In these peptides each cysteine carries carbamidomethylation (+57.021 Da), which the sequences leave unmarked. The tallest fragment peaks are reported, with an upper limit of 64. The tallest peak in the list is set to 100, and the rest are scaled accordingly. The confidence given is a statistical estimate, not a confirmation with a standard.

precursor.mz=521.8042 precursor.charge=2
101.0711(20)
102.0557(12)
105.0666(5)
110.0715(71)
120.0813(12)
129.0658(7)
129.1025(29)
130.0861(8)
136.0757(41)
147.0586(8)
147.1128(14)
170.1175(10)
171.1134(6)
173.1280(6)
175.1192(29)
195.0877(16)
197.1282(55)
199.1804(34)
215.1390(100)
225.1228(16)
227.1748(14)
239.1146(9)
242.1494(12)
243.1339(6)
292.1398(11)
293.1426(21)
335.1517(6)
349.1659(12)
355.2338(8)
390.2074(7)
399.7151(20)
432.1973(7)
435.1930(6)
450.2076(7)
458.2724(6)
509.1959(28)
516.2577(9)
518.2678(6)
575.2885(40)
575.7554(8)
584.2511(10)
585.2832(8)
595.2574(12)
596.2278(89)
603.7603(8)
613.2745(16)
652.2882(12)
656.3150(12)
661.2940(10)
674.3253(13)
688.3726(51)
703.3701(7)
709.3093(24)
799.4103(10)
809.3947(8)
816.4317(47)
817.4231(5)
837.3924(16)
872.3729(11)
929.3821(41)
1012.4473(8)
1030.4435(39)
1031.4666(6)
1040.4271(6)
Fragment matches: y1+ = 175.12; y3+ = 390.21; y4+ = 518.27; y5+ = 575.29; y6+ = 688.37; y7+ = 816.43; b2+ = 227.17; b3+ = 355.23; y7-NH3+ = 799.41; y7-H2O++ = 399.72; a2+ = 199.18; immonium Q = 101.07
Interpretation: LLQLGQQSR (prob. 99%)
PTMs: none
Molecular formula: C44H79N15O14
Error: +0.7 ppm
Matched intensity: 24%
Species: Mus musculus
Precursor neutral mass: 1041.594 Da

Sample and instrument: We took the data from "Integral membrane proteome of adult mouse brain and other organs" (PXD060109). Species of origin: Mus musculus. Recorded for this sample: genotype: wild type; material: intestine; extract: integral membrane fraction (carbonate-extracted); time: adult. Proteolysis was carried out with trypsin.